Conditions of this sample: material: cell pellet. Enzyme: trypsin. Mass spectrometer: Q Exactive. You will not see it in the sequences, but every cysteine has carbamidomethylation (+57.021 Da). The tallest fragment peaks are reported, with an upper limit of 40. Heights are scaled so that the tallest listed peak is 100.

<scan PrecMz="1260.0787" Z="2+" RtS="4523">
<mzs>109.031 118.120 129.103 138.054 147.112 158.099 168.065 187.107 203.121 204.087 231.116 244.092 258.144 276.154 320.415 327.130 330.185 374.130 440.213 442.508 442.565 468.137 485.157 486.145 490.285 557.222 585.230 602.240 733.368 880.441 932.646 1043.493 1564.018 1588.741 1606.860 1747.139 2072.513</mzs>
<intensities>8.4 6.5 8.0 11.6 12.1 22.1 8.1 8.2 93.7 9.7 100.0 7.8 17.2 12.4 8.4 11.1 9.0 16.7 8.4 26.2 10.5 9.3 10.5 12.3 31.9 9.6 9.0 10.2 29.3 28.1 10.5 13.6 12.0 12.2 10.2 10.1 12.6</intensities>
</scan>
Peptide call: MVVSGNDEVTDLSEYFNETIEK
Chance of being right: 0.90
Modifications: none
Calculated mass: 2518.1421 Da
Error: +0.3 ppm
Explained intensity: 62%
Cleavages seen: 9 of 21
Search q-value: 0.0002
Order taken from the database: M1-V2, S4-V9, T10-E14, N17-E18, T19-I20
Identified fragments:
mz,ion
231.116,b2
203.121,a2
490.285,y4
733.368,y6
880.441,y7
258.144,y2-H2O
374.130,internal SGND
1043.493,y8
276.154,y2
1588.741,y13
147.112,y1
330.185,b3
187.107,internal VS
129.103,y1-H2O
244.092,internal NE